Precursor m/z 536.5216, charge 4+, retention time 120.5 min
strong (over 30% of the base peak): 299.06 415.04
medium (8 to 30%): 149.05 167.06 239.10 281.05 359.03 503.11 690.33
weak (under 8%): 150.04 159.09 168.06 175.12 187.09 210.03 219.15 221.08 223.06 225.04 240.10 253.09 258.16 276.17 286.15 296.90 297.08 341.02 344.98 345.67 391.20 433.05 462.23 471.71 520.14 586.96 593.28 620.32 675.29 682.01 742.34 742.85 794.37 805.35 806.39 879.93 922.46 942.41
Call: VWVFKGEILEHDPMASER, very high, 99%
PTMs: none
Formula: C97H147N25O28S
Calculated monoisotopic mass: 2142.0568 Da
Precursor error: +0.2 ppm
Cleavages seen: 12 of 17
Measured neutral mass: 2142.057 Da
Stretches of unproven order: G6-E10, S16-E17
Labelled peaks:
159.09	W immonium
175.12	y1+
258.16	a2+
286.15	b2+
345.67	y6++
391.20	y3+
462.23	y4+
471.71	y8++
586.96	y15+++
593.28	y5+
682.01	y17+++
690.33	y6+
742.34	y13++
742.85	y13++ isotope
805.35	y7+
806.39	y14++
879.93	y15++
942.41	y8+

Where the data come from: Enzyme: trypsin. The instrument used was Q Exactive.